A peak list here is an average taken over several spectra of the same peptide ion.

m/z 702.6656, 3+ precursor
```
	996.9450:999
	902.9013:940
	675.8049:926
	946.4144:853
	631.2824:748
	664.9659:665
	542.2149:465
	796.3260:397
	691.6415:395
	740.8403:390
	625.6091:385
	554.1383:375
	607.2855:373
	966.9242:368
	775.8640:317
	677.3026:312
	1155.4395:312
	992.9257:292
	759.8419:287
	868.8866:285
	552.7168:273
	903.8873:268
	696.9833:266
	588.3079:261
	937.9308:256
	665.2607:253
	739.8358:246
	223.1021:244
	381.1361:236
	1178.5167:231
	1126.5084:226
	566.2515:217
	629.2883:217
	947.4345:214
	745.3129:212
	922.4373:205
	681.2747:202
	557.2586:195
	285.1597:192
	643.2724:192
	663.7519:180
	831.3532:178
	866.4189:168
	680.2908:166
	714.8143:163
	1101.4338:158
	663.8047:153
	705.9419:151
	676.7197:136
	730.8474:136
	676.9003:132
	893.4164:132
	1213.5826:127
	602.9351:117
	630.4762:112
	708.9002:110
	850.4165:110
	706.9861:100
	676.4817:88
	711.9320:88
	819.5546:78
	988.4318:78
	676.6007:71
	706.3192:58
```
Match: LTSYYQHSQC(cam)HINAQQK - almost certain
Modifications: carbamidomethylation on C10; Matched intensity: 45%; Backbone bonds with an ion: 8 of 16
Annotation: 588.3079 [y5] | 1126.5084 [y9] | 1213.5826 [y10] | 607.2855 [y10^2] | 675.8049 [y11^2] | 739.8358 [y12^2] | 902.9013 [y14^2] | 946.4144 [y15^2] | 631.2824 [y15^3] | 996.9450 [y16^2] | 664.9659 [y16^3] | 893.4164 [b7] | 759.8419 [b12^2] | 730.8474 [y12-H2O^2] | 937.9308 [y15-NH3^2] | 988.4318 [y16-NH3^2] | 696.9833 [precursor-NH3^3] | 542.2149 [int. SYYQ]

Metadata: Sample from Zea mays. The method of fragmentation was CID.